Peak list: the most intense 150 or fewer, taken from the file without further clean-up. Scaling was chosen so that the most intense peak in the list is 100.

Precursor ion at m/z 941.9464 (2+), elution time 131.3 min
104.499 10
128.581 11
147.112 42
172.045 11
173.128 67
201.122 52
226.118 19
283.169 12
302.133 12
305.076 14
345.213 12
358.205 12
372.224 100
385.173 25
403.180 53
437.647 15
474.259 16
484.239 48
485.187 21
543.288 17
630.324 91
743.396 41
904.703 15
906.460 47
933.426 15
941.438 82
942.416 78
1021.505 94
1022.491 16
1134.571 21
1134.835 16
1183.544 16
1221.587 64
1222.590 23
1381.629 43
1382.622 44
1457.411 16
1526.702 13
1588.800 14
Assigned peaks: y1 = 147.112 | y3 = 372.224 | y5 = 543.288 | y6 = 630.324 | y7 = 743.396 | y8 = 906.460 | y9 = 1021.505 | y10 = 1134.571 | y11 = 1221.587 | y12 = 1381.629 | b2 = 201.122 | b4 = 403.180 | b4-18 = 385.173 | b5-18 = 484.239 | a2 = 173.128 | parent-17^2 = 933.426 | PQ internal = 226.118 | SDV internal = 302.133 | y11 isotope = 1222.590 | y12 isotope = 1382.622
First choice: SLSDVC[+57.0215]SIDYISGNPQK (confident)
Elemental formula: C79H127N21O30S
Explained intensity: 70%
Protein's organism: Homo sapiens
Neutral mass: 1881.878 Da
Order taken from the database: S1-L2, S3-D4, G13-N14, P15-Q16

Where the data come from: Species sampled: Homo sapiens. Fragmentation mode: HCD.